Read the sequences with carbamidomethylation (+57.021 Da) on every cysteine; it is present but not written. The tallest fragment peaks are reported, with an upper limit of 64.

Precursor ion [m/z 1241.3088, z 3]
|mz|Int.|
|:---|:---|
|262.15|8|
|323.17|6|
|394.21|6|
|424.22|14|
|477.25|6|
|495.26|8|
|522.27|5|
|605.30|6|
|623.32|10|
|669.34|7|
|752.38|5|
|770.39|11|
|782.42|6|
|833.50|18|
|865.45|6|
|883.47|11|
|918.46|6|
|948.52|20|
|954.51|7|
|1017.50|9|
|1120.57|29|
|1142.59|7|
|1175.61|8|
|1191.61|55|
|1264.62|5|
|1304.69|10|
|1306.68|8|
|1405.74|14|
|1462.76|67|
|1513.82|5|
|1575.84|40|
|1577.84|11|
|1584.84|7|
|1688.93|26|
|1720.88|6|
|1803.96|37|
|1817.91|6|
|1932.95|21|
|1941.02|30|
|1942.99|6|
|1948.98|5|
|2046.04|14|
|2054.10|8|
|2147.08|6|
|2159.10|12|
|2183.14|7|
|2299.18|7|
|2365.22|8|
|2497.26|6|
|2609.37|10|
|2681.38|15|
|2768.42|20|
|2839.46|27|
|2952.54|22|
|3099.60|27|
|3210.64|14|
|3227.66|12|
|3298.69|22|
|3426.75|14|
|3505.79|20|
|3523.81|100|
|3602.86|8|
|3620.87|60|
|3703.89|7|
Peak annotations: 262.15 y2 +SR; 833.50 y7; 948.52 y8 +D; 1120.57 y10 +GD; 1191.61 y11 +A; 1304.69 y12 +I; 1405.74 y13 +T; 1462.76 y14 +G; 1575.84 y15 +L; 1688.93 y16 +I; 1803.96 y17 +D; 1941.02 y18 +H; 2054.10 y19 +L; 2183.14 y20 +E; 2497.26 y23 +DQA; 2681.38 y25 +AI; 2768.42 y26 +S; 2839.46 y27 +A; 2952.54 y28 +L; 3099.60 y29 +F; 3227.66 y30 +Q; 3298.69 y31 +A; 3426.75 y33 +GA; 3523.81 y34 +P; 3620.87 y35 +P; 424.22 b5; 495.26 b6 +A; 623.32 b7 +Q; 770.39 b8 +F; 883.47 b9 +L; 954.51 b10 +A; 1017.50 b20++; 2147.08 b21 +I; 2365.22 y22-NH3; 3210.64 y30-NH3; 3505.79 y34-H2O; 3602.86 y35-H2O; 477.25 b6-H2O; 605.30 b7-H2O; 752.38 b8-H2O; 865.45 b9-H2O; 2299.18 b23-H2O; 323.17 int PPGA; 394.21 int PPGAA; 522.27 int PPGAAQ
Call: TPPGAAQFLASAIDQAELHDILGTIAGDDTLMLISR (99%)
Chemical formula: C163H265N43O54S; Explained intensity: 85%; Cleavages seen: 25 of 35; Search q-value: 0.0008; From protein: Arginine repressor (argR, A0ABY3ZCD3); Protein positions: 125-160; Taxon: Streptomyces rimosus; Order taken from the database: G4-A5, A12-I13, D14-A16, G27-D28, T30-I34, S35-R36

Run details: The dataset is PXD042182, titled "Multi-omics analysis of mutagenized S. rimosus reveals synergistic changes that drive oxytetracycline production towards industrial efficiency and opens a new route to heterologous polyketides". The specimen is from Streptomyces rimosus subsp. rimosus. Conditions of this sample: material: cells. Proteolysis was carried out with trypsin. Analysis was carried out on Q Exactive HF. Fragments with a clear isotope pattern were recalculated as singly charged ions.